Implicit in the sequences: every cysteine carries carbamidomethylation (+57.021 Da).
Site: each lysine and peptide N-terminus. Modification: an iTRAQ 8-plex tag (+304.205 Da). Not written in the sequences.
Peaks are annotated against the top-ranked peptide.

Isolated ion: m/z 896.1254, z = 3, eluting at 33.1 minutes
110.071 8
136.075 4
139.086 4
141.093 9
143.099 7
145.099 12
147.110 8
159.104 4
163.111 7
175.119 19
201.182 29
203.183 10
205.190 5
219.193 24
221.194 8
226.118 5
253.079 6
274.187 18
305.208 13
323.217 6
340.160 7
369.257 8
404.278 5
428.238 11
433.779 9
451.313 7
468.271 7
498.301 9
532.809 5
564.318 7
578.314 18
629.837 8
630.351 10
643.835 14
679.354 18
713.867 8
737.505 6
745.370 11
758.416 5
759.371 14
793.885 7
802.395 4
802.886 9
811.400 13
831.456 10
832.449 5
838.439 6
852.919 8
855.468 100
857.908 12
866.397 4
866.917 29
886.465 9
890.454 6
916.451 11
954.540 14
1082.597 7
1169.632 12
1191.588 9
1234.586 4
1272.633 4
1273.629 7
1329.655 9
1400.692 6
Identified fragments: 175.119 y1, 274.187 y2, 630.351 y5, 758.416 y6, 855.468 y7, 428.238 y7++, 954.540 y8, 1082.597 y9, 1169.632 y10, 1329.655 y11, 1400.692 y12, 737.505 b1, 369.257 b1++, 433.779 b2++, 498.301 b3++, 578.314 b4++, 643.835 b5++, 679.354 b6++, 759.371 b7++, 802.886 b8++, 866.917 b9++, 916.451 b10++, 838.439 y7-NH3, 793.885 b8-H2O++, 857.908 b9-H2O++, 890.454 prec-NH3+++, 226.118 internal-PQ, 340.160 internal-PQN
Match: KEECMACSQVPQNLEVR [confident, 99%]
PTMs: only the fixed ones; Elemental formula: C97[13C]14H188N32[15N]2O36S3; Precursor mass error: +1.7 ppm; Intensity explained: 57%; Cleavages seen: 14 of 16; Protein: NEDD8-activating enzyme E1 catalytic subunit (C7M84_021778, A0A3R7P3U4); Protein positions: 333-349; Taxon: Penaeus vannamei; Order taken from the database: N13-E15

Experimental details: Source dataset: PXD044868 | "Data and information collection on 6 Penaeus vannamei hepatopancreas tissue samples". The material is from Penaeus vannamei. Sample conditions: material: hepatopancreas; treatment: white spot syndrome virus infection; time: 12 h post infection. The digesting enzyme was trypsin. Analysis was carried out on Q Exactive HF.